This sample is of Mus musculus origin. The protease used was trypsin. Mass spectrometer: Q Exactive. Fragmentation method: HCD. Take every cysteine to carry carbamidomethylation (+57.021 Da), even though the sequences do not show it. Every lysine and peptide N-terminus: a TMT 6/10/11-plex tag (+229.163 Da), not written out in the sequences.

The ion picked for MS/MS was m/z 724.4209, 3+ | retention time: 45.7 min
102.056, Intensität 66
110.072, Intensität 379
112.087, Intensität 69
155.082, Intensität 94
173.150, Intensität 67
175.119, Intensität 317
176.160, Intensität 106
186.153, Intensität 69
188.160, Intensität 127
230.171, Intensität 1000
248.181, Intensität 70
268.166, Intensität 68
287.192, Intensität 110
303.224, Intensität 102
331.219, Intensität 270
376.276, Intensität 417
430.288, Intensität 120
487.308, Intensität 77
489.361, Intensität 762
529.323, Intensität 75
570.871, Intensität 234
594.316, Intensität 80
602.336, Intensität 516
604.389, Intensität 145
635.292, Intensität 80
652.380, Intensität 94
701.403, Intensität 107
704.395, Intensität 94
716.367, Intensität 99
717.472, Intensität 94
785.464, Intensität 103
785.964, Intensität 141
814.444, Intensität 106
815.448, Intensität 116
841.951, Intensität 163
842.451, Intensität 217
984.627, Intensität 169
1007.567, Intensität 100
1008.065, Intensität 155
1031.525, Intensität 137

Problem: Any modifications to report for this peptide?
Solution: No, none.

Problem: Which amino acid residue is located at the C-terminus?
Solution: K = lysine.

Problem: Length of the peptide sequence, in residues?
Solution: 16 amino acid residues.

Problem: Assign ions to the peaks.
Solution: 112.087 -> imm R-NH3, 155.082 -> internal-PG, 230.171 -> tag ion, 268.166 -> internal-PGL, 303.224 -> a1, 331.219 -> b1, 376.276 -> y1, 430.288 -> b2, 487.308 -> b3, 489.361 -> y2, 570.871 -> y8++, 594.316 -> b9++, 602.336 -> b4, 604.389 -> y3, 701.403 -> b5, 717.472 -> y4, 785.464 -> y12++, 785.964 -> y12++ isotope, 815.448 -> b6, 841.951 -> b14++, 842.451 -> b14++ isotope, 984.627 -> y7, 1031.525 -> b8

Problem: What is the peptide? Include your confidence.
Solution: TVGDVNTDRPGLLDLK, very high

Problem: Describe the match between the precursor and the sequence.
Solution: Referenced to the computed m/z of 724.4194, the error is +2.1 ppm.